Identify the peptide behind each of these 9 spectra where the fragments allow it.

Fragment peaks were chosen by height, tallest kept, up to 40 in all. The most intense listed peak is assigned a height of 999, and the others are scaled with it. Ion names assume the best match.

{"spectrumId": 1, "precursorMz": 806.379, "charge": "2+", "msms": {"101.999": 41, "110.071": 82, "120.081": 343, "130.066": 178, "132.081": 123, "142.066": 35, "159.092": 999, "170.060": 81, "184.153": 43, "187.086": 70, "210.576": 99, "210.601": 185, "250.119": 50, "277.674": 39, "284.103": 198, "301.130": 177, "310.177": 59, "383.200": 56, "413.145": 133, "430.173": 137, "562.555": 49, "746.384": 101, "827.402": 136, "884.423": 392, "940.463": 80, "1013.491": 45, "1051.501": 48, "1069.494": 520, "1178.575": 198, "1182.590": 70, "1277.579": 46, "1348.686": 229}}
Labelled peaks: y2 +YK = 310.177, y8 = 940.463, y10 +IE = 1182.590, b2 +WN = 301.130, b3 +E = 430.173, y9-H2O = 1051.501, b2-NH3 = 284.103, b3-NH3 = 413.145, W immonium = 159.092
Best hit: WNEIETTDEALYK [strong, 90%]
Formula: C72H106N16O26
Theoretical neutral mass: 1610.7464 Da
Intensity explained: 38%
Bond coverage: 4 of 12
Neutral mass: 1610.743 Da
Order not fixed by the main ion series: W1-N2, I4-E5, T6-L11, Y12-K13

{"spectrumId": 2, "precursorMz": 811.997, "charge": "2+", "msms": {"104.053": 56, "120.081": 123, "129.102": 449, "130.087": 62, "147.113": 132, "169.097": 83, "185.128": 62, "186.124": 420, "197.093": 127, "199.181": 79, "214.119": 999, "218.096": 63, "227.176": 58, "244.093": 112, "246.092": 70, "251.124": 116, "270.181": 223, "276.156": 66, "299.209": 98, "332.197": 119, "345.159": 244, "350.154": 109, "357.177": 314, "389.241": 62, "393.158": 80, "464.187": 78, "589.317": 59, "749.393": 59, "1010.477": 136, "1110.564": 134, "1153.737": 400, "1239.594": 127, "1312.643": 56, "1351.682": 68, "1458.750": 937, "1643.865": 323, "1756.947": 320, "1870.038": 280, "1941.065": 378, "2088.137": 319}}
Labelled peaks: y1 +K = 147.113, y10 = 1153.737, b2 +QD = 244.093, b3 +L = 357.177, y1-H2O = 129.102, y1-NH3 = 130.087
Best hit: QDLIPYLPKPVLVK [strong, 90%]
Formula: C79H131N17O19
Theoretical neutral mass: 1621.9807 Da
Intensity explained: 18%
Bond coverage: 4 of 13
Neutral mass: 1621.979 Da
Order not fixed by the main ion series: Q1-D2, P5-V13

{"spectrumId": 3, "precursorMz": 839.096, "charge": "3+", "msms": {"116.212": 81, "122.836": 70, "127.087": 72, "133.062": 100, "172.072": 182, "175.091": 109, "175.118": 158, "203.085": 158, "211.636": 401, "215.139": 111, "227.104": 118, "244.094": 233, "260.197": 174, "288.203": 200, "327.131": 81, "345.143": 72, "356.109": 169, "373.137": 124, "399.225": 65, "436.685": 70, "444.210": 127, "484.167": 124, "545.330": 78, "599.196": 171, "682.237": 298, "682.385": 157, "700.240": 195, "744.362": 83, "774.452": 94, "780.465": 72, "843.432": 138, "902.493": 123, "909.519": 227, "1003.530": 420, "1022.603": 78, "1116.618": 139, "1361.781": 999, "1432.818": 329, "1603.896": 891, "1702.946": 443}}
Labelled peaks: y1 +R = 175.118, y2 +I = 288.203, y6 = 780.465, y7 +E = 909.519, y8 +I = 1022.603, y11 +PEL = 1361.781, y12 +A = 1432.818, y14 +GN = 1603.896, y15 +V = 1702.946, b3 +[-17.0265]-QED = 356.109, b4 +Q = 484.167, b5 +D = 599.196, b6 +T = 700.240, b6-H2O = 682.237, int(GN) = 172.072, int(TL) = 215.139, int(PE) = 227.104, int(DQ) = 244.094, int(QDT-H2O) = 327.131, int(QDT) = 345.143, int(EDQ) = 373.137
Best hit: [-17.0265]-QEDQDTLVGNAPELIEHLLEIR [very strong, 99%]
Formula: C109H175N29O39
Theoretical neutral mass: 2514.2602 Da
Intensity explained: 66%
Bond coverage: 13 of 21
Neutral mass: 2514.266 Da
Order not fixed by the main ion series: Q1-D3, G9-N10, P12-L14, H17-E20

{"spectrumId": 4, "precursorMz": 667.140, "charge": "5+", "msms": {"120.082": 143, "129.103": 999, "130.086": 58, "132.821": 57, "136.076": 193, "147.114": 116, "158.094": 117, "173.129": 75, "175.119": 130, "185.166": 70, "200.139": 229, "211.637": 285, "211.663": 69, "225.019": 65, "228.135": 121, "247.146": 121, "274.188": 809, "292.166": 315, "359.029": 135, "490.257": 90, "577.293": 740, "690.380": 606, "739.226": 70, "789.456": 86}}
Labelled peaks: y1 +R = 175.119, y2 +V = 274.188, y4 +TD = 490.257, y5 +S = 577.293, y6 +I = 690.380, y7 +V = 789.456, b2 +YK = 292.166, y1-NH3 = 158.094, int(IN-CO) = 200.139, int(IN) = 228.135, F immonium = 120.082, Y immonium = 136.076
Best hit: YKPDYVINTGSAGGFHHTLNVGDVVISTDVR [weak, 60%]
Neutral mass: 3330.664 Da

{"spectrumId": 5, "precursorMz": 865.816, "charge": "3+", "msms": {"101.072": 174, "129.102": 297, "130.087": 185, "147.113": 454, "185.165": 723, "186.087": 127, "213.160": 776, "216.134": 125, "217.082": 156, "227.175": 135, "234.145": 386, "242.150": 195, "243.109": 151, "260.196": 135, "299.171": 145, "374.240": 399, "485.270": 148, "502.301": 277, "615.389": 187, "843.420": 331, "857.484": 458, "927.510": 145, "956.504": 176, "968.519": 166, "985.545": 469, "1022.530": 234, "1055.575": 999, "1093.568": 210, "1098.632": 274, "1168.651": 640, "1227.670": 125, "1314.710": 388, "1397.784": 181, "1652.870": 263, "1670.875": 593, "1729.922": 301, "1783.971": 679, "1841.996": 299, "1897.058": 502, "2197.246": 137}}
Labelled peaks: y1 +K = 147.113, y2 +L = 260.196, y3 +N = 374.240, y4 +Q = 502.301, y5 +L = 615.389, y7 +NQ = 857.484, y8 +Q = 985.545, y9 +I = 1098.632, y10 +E = 1227.670, y11 +S = 1314.710, b2 +LV = 213.160, b9 = 927.510, b10 +Q = 1055.575, b11 +I = 1168.651, y1-H2O = 129.102, y1-NH3 = 130.087, y4-NH3 = 485.270, y8-NH3 = 968.519, a2 = 185.165, int(SK) = 216.134, int(SE) = 217.082, int(II) = 227.175, int(QI) = 242.150, int(QN) = 243.109, Q immonium = 101.072
Best hit: LVLSKEGAEQIISEIQNQLQNLK [very strong, 99%]
Formula: C113H195N31O38
Theoretical neutral mass: 2594.4279 Da
Intensity explained: 64%
Bond coverage: 14 of 22
Neutral mass: 2594.426 Da
Order not fixed by the main ion series: L1-V2, L3-E9, N17-Q18

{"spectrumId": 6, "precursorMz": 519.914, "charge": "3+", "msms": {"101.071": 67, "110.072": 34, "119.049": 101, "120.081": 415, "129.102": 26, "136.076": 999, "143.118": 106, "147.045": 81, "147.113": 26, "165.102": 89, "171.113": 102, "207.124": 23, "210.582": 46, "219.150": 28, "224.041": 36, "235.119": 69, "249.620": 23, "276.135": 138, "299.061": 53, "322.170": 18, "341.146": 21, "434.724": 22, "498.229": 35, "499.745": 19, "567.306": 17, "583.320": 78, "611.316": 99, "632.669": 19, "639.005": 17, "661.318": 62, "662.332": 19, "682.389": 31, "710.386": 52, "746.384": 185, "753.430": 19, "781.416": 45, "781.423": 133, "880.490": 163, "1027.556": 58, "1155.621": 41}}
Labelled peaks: y1 +K = 147.113, y5 = 567.306, y1-H2O = 129.102, a1 = 101.071, int(PQD) = 341.146, Y immonium = 136.076
Best hit: QMPQDVYEGYLSK [weak, 60%]
Neutral mass: 1556.720 Da

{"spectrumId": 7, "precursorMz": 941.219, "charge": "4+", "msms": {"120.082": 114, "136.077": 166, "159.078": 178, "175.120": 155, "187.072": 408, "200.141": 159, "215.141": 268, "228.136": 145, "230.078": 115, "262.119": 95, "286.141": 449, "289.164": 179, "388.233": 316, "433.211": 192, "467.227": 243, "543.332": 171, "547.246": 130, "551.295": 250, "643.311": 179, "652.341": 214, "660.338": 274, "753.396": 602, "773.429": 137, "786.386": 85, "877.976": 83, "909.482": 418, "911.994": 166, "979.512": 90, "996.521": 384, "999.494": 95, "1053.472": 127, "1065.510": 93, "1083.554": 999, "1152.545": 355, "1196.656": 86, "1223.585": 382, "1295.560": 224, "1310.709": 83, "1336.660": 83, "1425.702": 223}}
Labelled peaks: y1 +R = 175.120, y2 +N = 289.164, y3 +V = 388.233, y4 +Y = 551.295, y5 +T = 652.341, y6 +T = 753.396, y8 +GV = 909.482, y9 +S = 996.521, y10 +S = 1083.554, y11 +L = 1196.656, y13 +DN = 1425.702, b2 +DA = 187.072, b3 +V = 286.141, b4 +F = 433.211, b5 +N = 547.246, b6 +I = 660.338, b7 +I = 773.429, y19-H2O++ = 999.494, b6-NH3 = 643.311, a2 = 159.078, int(NI-CO) = 200.141, int(IT) = 215.141, int(NI) = 228.136, int(DN) = 230.078, int(FN) = 262.119, F immonium = 120.082, Y immonium = 136.077
Best hit: DAVFNIISEVITGDNASVTYGAVDNLSSGVTTYVNR [strong, 90%]
Formula: C163H257N43O59
Theoretical neutral mass: 3760.8432 Da
Intensity explained: 76%
Bond coverage: 17 of 35
Neutral mass: 3760.847 Da
Order not fixed by the main ion series: D1-A2, S8-V23, D24-N25, G29-V30

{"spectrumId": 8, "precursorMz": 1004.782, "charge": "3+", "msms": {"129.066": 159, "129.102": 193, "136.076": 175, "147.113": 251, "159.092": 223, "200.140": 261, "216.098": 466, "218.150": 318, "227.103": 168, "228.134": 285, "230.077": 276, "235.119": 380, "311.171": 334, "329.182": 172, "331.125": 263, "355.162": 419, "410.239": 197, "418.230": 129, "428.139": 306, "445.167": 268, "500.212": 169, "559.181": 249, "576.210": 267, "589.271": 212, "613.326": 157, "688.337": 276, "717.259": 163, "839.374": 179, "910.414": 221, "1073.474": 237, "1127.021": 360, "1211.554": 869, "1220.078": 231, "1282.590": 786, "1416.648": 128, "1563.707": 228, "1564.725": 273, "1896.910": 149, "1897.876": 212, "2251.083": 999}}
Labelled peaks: y1 +K = 147.113, y2 +A = 218.150, y4 +AE = 418.230, y7 +YEE = 839.374, y8 +A = 910.414, y9 +Y = 1073.474, y12 +TLE = 1416.648, y13 +F = 1563.707, y16 +PHV = 1896.910, y19 +PEQ = 2251.083, b2 +TN = 216.098, b3 +D = 331.125, b4 +N = 445.167, b5 +M = 576.210, y1-H2O = 129.102, y2-H2O = 200.140, y3-H2O = 329.182, b4-NH3 = 428.139, b5-NH3 = 559.181, int(PE) = 227.103, int(ND) = 230.077, int(PH) = 235.119, int(PEQ) = 355.162, int(PEQPH) = 589.271, int(PEQPHV) = 688.337, Y immonium = 136.076, W immonium = 159.092
Best hit: TNDNMWPEQPHVFTLEYAYEEAEAK [very strong, 99%]
Formula: C135H190N32O45S
Theoretical neutral mass: 3011.3284 Da
Intensity explained: 64%
Bond coverage: 14 of 24
Neutral mass: 3011.324 Da
Order not fixed by the main ion series: T1-N2, P7-Q9, P10-V12, T14-E16, Y19-E21, A22-E23

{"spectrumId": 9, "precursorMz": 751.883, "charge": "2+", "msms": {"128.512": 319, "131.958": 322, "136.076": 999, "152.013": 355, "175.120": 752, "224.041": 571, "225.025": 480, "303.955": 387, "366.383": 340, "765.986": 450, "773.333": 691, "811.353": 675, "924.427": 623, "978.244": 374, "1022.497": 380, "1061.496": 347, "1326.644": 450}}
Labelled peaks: y1 +R = 175.120, y7 = 811.353, y8 +L = 924.427, y9 +H = 1061.496
Best hit: SLIQHLGTSEFDR [strong, 90%]
Formula: C65H103N19O22
Theoretical neutral mass: 1501.7525 Da
Intensity explained: 28%
Bond coverage: 4 of 12
Neutral mass: 1501.751 Da
Order not fixed by the main ion series: S1-Q4, G7-D12

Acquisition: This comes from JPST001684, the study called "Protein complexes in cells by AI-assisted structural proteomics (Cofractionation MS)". Source organism: Bacillus subtilis subsp. subtilis str. 168. The sample was digested using trypsin. The spectra were recorded on Q Exactive.